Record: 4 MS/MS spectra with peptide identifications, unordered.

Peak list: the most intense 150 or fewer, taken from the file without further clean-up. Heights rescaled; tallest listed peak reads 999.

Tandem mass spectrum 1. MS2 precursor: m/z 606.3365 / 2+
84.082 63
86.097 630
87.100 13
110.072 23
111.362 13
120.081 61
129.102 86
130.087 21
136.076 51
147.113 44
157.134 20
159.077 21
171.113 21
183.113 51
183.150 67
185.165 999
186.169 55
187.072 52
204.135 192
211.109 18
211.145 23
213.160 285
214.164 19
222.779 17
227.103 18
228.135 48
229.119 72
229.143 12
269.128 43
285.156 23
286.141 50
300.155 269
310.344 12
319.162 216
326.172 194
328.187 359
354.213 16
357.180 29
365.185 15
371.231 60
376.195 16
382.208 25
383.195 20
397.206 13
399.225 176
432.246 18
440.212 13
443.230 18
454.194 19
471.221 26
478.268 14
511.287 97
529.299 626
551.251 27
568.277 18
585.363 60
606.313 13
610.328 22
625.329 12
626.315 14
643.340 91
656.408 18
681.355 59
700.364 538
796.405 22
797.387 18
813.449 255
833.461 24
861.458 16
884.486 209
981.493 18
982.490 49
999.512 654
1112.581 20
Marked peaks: y1 +K 147.11 | y2 +G 204.14 | y3 +D 319.16 | y4 +I 432.25 | y5 +P 529.30 | y6 +N 643.34 | y7 +G 700.36 | y8 +L 813.45 | y9 +A 884.49 | y10 +D 999.51 | b2 +VI 213.16 | b3 +D 328.19 | b4 +A 399.23 | y1-H2O 129.10 | y1-NH3 130.09 | y5-H2O 511.29 | y6-H2O 625.33 | y6-NH3 626.32 | y10-H2O 981.49 | y10-NH3 982.49 | a2 185.17 | a4 371.23 | DA-CO internal 159.08 | LG internal 171.11 | PI-CO internal 183.15 | DA internal 187.07 | PI internal 211.15 | ID internal 229.12 | LGN internal 285.16 | IDG internal 286.14 | IDA internal 300.16 | PID internal 326.17 | DALG internal 357.18 | LGNP internal 382.21 | PIDG internal 383.20 | NPID internal 440.21 | imm(K-NH3) 84.08 | imm(L/I) 86.10 | imm(L/I) isotope 87.10 | a2 isotope 186.17 | b2 isotope 214.16
Sequence: VIDALGNPIDGK
ID confidence: 99%
Modifications: none
Matched intensity: 89%
From protein: ATP synthase subunit alpha (BJF96_g10129, A0A2J8E1K6)
Residues the ladder does not order: V1-I2

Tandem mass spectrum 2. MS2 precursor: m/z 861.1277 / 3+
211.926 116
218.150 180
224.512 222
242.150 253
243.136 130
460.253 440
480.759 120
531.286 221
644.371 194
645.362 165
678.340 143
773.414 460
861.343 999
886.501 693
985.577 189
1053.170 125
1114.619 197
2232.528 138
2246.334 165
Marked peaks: y2 +AK 218.15 | y5 +GNA 460.25 | y6 +A 531.29 | y7 +L 644.37 | y8 +E 773.41 | y9 +L 886.50 | y10 +V 985.58 | y11 +E 1114.62 | b3 +AAV 242.15 | b7 678.34 | LE internal 243.14
Sequence: AAVYTTAVLEYLTAEVLELAGNAAK
ID confidence: 90%
Modifications: none
Matched intensity: 60%
From protein: Histone H2A (BJF96_g4001, A0A2J8E8D5)
Residues the ladder does not order: A1-V3, Y4-A7, V8-A14, G21-A23, A24-K25

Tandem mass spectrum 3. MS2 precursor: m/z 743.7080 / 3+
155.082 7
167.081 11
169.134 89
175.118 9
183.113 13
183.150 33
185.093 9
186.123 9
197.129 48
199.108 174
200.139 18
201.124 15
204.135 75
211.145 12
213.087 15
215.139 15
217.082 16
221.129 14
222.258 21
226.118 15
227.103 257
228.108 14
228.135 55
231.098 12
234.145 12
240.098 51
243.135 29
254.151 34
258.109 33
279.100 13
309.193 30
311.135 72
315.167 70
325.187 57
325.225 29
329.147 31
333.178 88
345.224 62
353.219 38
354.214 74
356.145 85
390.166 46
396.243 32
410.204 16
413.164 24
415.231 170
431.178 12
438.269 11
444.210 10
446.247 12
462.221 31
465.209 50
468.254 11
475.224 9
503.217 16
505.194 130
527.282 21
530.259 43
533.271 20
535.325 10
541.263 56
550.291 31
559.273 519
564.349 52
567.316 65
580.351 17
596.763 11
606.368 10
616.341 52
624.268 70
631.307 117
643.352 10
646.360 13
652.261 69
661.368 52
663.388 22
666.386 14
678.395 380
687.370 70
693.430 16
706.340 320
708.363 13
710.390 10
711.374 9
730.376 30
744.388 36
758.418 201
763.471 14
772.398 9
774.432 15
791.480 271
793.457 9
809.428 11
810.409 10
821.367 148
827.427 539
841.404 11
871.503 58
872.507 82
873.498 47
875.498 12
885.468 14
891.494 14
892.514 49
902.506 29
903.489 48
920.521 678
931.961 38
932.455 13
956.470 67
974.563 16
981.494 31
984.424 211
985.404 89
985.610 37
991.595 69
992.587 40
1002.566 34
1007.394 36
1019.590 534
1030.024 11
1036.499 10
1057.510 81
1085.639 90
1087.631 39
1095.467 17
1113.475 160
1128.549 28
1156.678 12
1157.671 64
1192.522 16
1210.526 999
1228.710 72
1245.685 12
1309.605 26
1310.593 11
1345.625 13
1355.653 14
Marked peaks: y2 +GK 204.14 | y3 +E 333.18 | y4 +E 462.22 | y5 +P 559.27 | y6 +F 706.34 | y7 +D 821.37 | y8 +Y 984.42 | y9 +E 1113.48 | y10 +P 1210.53 | y11 +V 1309.61 | b2 +KG 186.12 | b4 +PA 354.21 | b6 +PL 564.35 | b7 +N 678.40 | b8 +L 791.48 | b8 2+ 396.24 | b9 +E 920.52 | b10 +V 1019.59 | b12 +PE 1245.69 | y3-H2O 315.17 | y4-H2O 444.21 | y5-H2O 541.26 | y9-H2O 1095.47 | y10-H2O 1192.52 | y10-H2O 2+ 596.76 | b7-NH3 661.37 | b9-H2O 902.51 | b9-NH3 903.49 | b10-NH3 1002.57 | a10 991.60 | GP internal 155.08 | VP-CO internal 169.13 | PL-CO internal 183.15 | VP internal 197.13 | PE-CO internal 199.11 | LN-CO internal 200.14 | PL internal 211.15 | LE-CO internal 215.14 | GPA internal 226.12 | PE internal 227.10 | LN internal 228.14 | LE internal 243.14 | YD internal 279.10 | PLN internal 325.19 | PEE internal 356.15 | PEY internal 390.17 | PEEG internal 413.16 | PLNL internal 438.27 | FPEE internal 503.22 | PEYD internal 505.19 | PLNLE internal 567.32 | PEYDF internal 652.26 | PLNLEV internal 666.39 | PE internal isotope 228.11
Sequence: KGPAPLNLEVPEYDFPEEGK
ID confidence: 99%
Modifications: none
Matched intensity: 65%
From protein: Cytochrome b-c1 complex subunit Rieske, mitochondrial (BJF96_g3603, A0A2J8D5G8)
Residues the ladder does not order: K1-G2, P3-A4, P5-L6, G19-K20

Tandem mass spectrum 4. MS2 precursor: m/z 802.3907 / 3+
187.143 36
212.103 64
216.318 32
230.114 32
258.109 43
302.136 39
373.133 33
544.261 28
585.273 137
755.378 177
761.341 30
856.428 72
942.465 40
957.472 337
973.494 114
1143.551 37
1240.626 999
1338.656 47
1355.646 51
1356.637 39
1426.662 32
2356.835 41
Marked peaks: y5 585.27 | y7 +GI 755.38 | y8 +T 856.43 | y9 +T 957.47 | y12 +PSV 1240.63 | y13 +D 1355.65 | b3 +GTA 230.11 | b3-H2O 212.10 | DAA internal 258.11 | SVD internal 302.14 | DAAD internal 373.13
Sequence: GTAYTLSVDAADPSVTTGISAHDR
ID confidence: 90%
Modifications: none
Matched intensity: 81%
Residues the ladder does not order: G1-A3, Y4-A11, P13-V15, G18-I19, S20-R24

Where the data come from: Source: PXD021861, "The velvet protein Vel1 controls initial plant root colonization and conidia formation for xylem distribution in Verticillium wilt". Species of origin: Verticillium dahliae JR2. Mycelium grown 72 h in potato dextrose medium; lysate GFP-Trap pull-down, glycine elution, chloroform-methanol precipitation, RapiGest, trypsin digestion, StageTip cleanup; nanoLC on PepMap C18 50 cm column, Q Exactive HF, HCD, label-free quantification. Proteolysis: trypsin. Instrument for these spectra: Q Exactive HF. Multiply charged fragments may be listed at their singly charged m/z, since the data were charge-deconvoluted.